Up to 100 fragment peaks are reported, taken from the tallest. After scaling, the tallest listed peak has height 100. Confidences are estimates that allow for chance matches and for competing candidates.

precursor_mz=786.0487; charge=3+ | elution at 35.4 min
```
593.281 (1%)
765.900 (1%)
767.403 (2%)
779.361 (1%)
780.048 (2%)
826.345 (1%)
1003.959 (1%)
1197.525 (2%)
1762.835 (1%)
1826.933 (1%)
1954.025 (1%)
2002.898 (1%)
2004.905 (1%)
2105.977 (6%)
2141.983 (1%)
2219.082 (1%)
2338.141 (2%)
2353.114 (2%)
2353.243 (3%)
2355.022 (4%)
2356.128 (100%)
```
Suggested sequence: HLVDEPQNLIKQN(+0.98)C(+57.02)DQFEK - toss-up, 45%; HLVDEPQNLIKQ(+0.98)NC(+57.02)DQFEK - toss-up, 40%; other - long shot, 15%
Too few site-determining ions to place the modification firmly.
Observed mass: 2355.124 Da
Fragment assignments for the first candidate: {"765.900": "b13++", "780.048": "precursor-H2O+++", "826.345": "y6", "1003.959": "y16++", "1197.525": "y9", "1762.835": "y14", "2105.977": "y17", "2219.082": "y18", "2356.128": "precursor"}

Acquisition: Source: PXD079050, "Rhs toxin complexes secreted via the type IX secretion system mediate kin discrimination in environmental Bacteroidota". The sample analysed here came from Chryseobacterium nematophagum. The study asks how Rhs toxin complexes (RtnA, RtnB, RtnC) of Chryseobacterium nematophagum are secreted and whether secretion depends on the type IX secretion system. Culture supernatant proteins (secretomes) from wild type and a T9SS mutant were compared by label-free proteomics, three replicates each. The digesting enzyme was trypsin. Which instrument? timsTOF HT.